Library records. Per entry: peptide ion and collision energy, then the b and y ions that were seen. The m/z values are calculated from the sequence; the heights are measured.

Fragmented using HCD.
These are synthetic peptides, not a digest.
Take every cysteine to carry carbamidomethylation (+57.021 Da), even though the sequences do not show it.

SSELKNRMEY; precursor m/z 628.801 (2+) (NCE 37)
175.071 | 25 [b2]
182.081 | 13 [y1]
304.114 | 26 [b3]
330.172 | 3 [b6++]
408.222 | 13 [b7++]
417.198 | 4 [b4]
420.705 | 10 [y6++]
442.164 | 2 [y3]
473.742 | 2 [b8++]
477.247 | 8 [y7++]
538.264 | 5 [b9++]
541.769 | 2 [y8++]
585.285 | 7 [y9++]
598.265 | 13 [y4]
659.336 | 15 [b6]
712.308 | 83 [y5]
815.437 | 4 [b7]
840.403 | 100 [y6]
946.477 | 1 [b8]
953.487 | 53 [y7]
1075.520 | 2 [b9]
1082.530 | 24 [y8]
1169.562 | 4 [y9]

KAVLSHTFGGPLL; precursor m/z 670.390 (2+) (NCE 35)
132.102 | 11 [y1]
200.139 | 12 [b2]
245.186 | 12 [y2]
299.208 | 16 [b3]
318.695 | 6 [b6++]
342.239 | 32 [y3]
369.219 | 15 [b7++]
399.260 | 8 [y4]
412.292 | 17 [b4]
421.232 | 3 [y8++]
442.753 | 3 [b8++]
456.282 | 4 [y5]
471.264 | 10 [b9++]
499.324 | 8 [b5]
499.775 | 100 [b10++]
548.301 | 71 [b11++]
603.350 | 6 [y6]
604.843 | 17 [b12++]
636.383 | 16 [b6]
704.398 | 5 [y7]
737.430 | 13 [b7]
841.457 | 8 [y8]
884.499 | 10 [b8]
928.489 | 10 [y9]
941.520 | 12 [b9]
998.542 | 76 [b10]
1041.573 | 8 [y10]
1095.595 | 4 [b11]
1140.641 | 8 [y11]
1208.679 | 6 [b12]
1211.678 | 6 [y12]

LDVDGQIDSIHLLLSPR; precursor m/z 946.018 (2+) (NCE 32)
175.119 | 15 [y1]
229.118 | 49 [b2]
272.172 | 44 [y2]
328.187 | 13 [b3]
359.204 | 95 [y3]
443.214 | 21 [b4]
472.288 | 50 [y4]
500.235 | 8 [b5]
518.319 | 3 [y9++]
575.833 | 5 [y10++]
585.372 | 76 [y5]
597.293 | 1 [b11++]
628.294 | 30 [b6]
632.375 | 10 [y11++]
698.456 | 50 [y6]
724.915 | 39 [y13++]
741.378 | 10 [b7]
782.428 | 22 [y14++]
831.962 | 23 [y15++]
835.515 | 94 [y7]
856.405 | 7 [b8]
889.476 | 7 [y16++]
943.437 | 5 [b9]
948.599 | 20 [y8]
1035.631 | 51 [y9]
1056.521 | 2 [b10]
1150.658 | 100 [y10]
1193.580 | 17 [b11]
1263.742 | 64 [y11]
1306.664 | 15 [b12]
1391.801 | 11 [y12]
1419.748 | 10 [b13]
1448.822 | 18 [y13]
1532.832 | 9 [b14]
1563.849 | 16 [y14]
1619.864 | 2 [b15]
1662.917 | 2 [y15]

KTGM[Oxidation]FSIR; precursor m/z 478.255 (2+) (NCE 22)
175.119 | 13 [y1]
230.150 | 11 [b2]
288.203 | 1 [y2]
375.235 | 4 [y3]
414.208 | 5 [y7++]
522.303 | 5 [y4]
581.275 | 2 [b5]
668.307 | 1 [b6]
669.339 | 3 [y5]
726.360 | 41 [y6]
781.391 | 9 [b7]
827.408 | 100 [y7]

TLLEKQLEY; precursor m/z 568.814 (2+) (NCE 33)
182.081 | 68 [y1]
215.139 | 100 [b2]
311.124 | 4 [y2]
328.223 | 11 [b3]
357.213 | 3 [b6++]
413.755 | 1 [b7++]
424.208 | 1 [y3]
457.266 | 9 [b4]
461.748 | 2 [y7++]
518.290 | 1 [y8++]
552.266 | 6 [y4]
585.361 | 5 [b5]
680.361 | 26 [y5]
713.419 | 25 [b6]
809.404 | 17 [y6]
826.503 | 11 [b7]
922.488 | 34 [y7]
955.546 | 7 [b8]
1035.572 | 1 [y8]

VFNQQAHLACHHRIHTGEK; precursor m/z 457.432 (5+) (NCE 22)
147.113 | 22 [y1]
247.144 | 60 [b2]
413.204 | 6 [b7++]
434.225 | 12 [y4]
449.223 | 31 [y11+++]
486.918 | 20 [y12+++]
489.267 | 11 [y8++]
532.604 | 30 [y13+++]
556.283 | 64 [y14+++]
598.969 | 76 [y15+++]
637.812 | 8 [y10++]
641.655 | 65 [y16+++]
673.331 | 12 [y11++]
679.670 | 100 [y17+++]

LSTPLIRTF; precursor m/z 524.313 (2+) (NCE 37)
166.086 | 3 [y1]
201.123 | 6 [b2]
267.134 | 2 [y2]
373.732 | 31 [y6++]
399.224 | 1 [b4]
423.235 | 11 [y3]
536.319 | 41 [y4]
649.403 | 49 [y5]
746.456 | 100 [y6]
847.504 | 13 [y7]
934.536 | 18 [y8]

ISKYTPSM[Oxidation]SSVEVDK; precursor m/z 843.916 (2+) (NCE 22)
147.113 | 13 [y1]
262.140 | 15 [y2]
329.218 | 19 [b3]
361.208 | 13 [y3]
490.251 | 9 [y4]
492.282 | 35 [b4]
593.329 | 55 [b5]
743.858 | 55 [y13++]
787.374 | 27 [y14++]
1094.503 | 100 [y10]
1195.551 | 51 [y11]
1197.582 | 8 [b11]
1358.614 | 40 [y12]
1540.720 | 12 [b14]

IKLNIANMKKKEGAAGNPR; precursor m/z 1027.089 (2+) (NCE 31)
175.119 | 11 [y1]
242.186 | 18 [b2]
272.172 | 38 [y2]
355.270 | 12 [b3]
386.215 | 9 [y3]
443.236 | 21 [y4]
469.313 | 28 [b4]
514.273 | 15 [y5]
514.286 | 15 [y10++]
582.397 | 20 [b5]
642.332 | 65 [y7]
653.434 | 22 [b6]
767.477 | 13 [b7]
771.374 | 54 [y8]
792.936 | 15 [y15++]
849.957 | 47 [y16++]
898.518 | 33 [b8]
899.469 | 66 [y9]
906.499 | 100 [y17++]
970.547 | 25 [y18++]
1026.613 | 34 [b9]
1154.708 | 22 [b10]
1155.659 | 64 [y11]
1282.803 | 15 [b11]
1286.700 | 29 [y12]
1400.743 | 48 [y13]
1411.845 | 11 [b12]
1471.780 | 61 [y14]
1584.864 | 14 [y15]
1782.005 | 11 [b17]

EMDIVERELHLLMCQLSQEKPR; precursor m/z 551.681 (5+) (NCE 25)
175.119 | 6 [y1]
265.158 | 6 [y4++]
272.172 | 13 [y2]
372.704 | 78 [y6++]
382.529 | 12 [y9+++]
400.267 | 8 [y3]
429.246 | 100 [y7++]
493.275 | 60 [y8++]
501.599 | 7 [y12+++]
529.309 | 10 [y4]
573.290 | 68 [y9++]
584.980 | 20 [y14+++]
638.810 | 44 [y10++]
680.028 | 9 [y16+++]
695.352 | 36 [y11++]
744.400 | 27 [y6]
751.895 | 21 [y12++]
756.065 | 7 [y18+++]
805.407 | 11 [b13++]
820.424 | 8 [y13++]
885.423 | 15 [b14++]

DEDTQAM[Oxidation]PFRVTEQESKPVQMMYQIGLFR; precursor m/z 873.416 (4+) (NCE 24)
175.119 | 15 [y1]
245.077 | 67 [b2]
360.104 | 34 [b3]
435.271 | 13 [y3]
448.753 | 15 [y7++]
461.151 | 42 [b4]
492.293 | 100 [y4]
605.377 | 62 [y5]
660.247 | 33 [b6]
733.436 | 38 [y6]
741.883 | 20 [y12++]
778.362 | 13 [b20+++]
807.283 | 17 [b7]
814.087 | 21 [y20+++]
849.447 | 29 [y14++]
895.461 | 99 [y22+++]
944.473 | 39 [y23+++]
968.152 | 51 [y24+++]
977.997 | 19 [y16++]
1010.838 | 18 [y25+++]
1027.539 | 26 [y8]
1044.521 | 26 [y26+++]
1082.863 | 29 [y27+++]
1167.039 | 20 [b20++]
1232.560 | 33 [b21++]

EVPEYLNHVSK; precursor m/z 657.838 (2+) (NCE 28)
147.113 | 1 [y1]
229.118 | 4 [b2]
234.145 | 6 [y2]
326.171 | 1 [b3]
333.213 | 2 [y3]
430.735 | 1 [y7++]
455.214 | 1 [b4]
470.272 | 2 [y4]
495.256 | 1 [y8++]
543.783 | 100 [y9++]
584.315 | 5 [y5]
593.317 | 1 [y10++]
618.277 | 1 [b5]
697.399 | 6 [y6]
731.361 | 1 [b6]
860.462 | 17 [y7]
982.463 | 1 [b8]
989.505 | 8 [y8]
1081.531 | 1 [b9]
1086.558 | 23 [y9]
1168.563 | 1 [b10]

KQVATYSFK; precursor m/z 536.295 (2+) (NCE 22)
147.113 | 15 [y1]
257.161 | 13 [b2]
294.181 | 9 [y2]
356.229 | 16 [b3]
358.684 | 1 [y6++]
381.213 | 8 [y3]
389.708 | 1 [b7++]
427.266 | 3 [b4]
463.243 | 20 [b8++]
472.248 | 17 [y8++]
544.277 | 9 [y4]
645.324 | 9 [y5]
716.361 | 29 [y6]
778.409 | 5 [b7]
815.430 | 70 [y7]
925.478 | 14 [b8]
943.488 | 100 [y8]